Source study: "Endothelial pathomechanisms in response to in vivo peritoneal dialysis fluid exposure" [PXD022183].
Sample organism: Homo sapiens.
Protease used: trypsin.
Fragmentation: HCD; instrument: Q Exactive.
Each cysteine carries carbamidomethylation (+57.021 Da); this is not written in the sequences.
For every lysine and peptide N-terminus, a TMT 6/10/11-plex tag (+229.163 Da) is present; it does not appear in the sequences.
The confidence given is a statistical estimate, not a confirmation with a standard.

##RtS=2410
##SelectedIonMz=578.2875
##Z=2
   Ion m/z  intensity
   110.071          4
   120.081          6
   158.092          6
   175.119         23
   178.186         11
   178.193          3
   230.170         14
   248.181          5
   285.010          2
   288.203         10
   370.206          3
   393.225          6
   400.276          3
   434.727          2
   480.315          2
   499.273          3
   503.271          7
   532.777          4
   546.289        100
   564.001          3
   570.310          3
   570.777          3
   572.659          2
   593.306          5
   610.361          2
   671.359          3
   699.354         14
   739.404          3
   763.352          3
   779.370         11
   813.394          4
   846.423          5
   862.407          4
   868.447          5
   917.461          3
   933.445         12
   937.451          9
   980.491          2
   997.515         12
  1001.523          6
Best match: M[Oxidation]GEAEFAR, very high, 99%
Calculated monoisotopic mass: 1154.5593 Da | Error: +1.0 ppm | Explained intensity: 61% | Cleavages seen: 4 of 7 | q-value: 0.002 | Peptide ends: one end was not made by the enzyme
Annotated peaks: 120.081 immonium F; 158.092 y1-NH3; 175.119 y1; 230.170 intact tag; 393.225 y3; 499.273 b3-CH4SO; 546.289 precursor-CH4SO^2; 570.310 b4-CH4SO; 593.306 y5; 699.354 b5-CH4SO; 763.352 b5; 779.370 y7; 846.423 b6-CH4SO; 917.461 b7-CH4SO